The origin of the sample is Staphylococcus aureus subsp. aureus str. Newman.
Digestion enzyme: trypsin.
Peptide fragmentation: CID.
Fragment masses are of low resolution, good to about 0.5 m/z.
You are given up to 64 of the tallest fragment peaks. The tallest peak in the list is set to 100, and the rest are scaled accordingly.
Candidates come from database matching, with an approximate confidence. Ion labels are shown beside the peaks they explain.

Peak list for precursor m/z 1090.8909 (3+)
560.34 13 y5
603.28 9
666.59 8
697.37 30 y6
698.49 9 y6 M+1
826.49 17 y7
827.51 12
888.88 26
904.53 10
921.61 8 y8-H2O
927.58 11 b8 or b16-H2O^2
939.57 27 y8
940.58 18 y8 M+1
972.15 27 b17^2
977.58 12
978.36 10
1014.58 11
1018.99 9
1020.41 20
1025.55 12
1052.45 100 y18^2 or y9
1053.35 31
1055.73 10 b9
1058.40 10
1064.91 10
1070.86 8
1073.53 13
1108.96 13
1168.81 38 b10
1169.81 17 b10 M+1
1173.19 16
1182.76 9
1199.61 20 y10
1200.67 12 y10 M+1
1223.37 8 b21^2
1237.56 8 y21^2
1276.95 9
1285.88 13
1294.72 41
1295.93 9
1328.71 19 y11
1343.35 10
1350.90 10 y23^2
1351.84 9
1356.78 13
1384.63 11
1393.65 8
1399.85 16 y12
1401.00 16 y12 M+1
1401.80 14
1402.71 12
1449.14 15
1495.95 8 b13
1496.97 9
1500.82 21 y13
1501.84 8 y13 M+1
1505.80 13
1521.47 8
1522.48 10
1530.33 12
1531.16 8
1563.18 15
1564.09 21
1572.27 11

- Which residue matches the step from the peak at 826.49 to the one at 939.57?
  The two peaks differ by 113.08; this matches leucine or isoleucine (L/I), residue mass 113.08.

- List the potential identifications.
  * VIEQTINEKLPDDFQTAEFLLEHGQLDK - near certain

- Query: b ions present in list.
  b9, b10, b13, b17 and b21.

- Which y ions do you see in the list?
  y5, y6, y7, y8, y10, y11, y12, y13, y21 and y23.

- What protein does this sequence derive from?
  Acetyl-coenzyme A carboxylase carboxyl transferase subunit beta (accD, A6QHN5), residues 235 to 262.

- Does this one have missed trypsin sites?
  Missed after K9; count 1.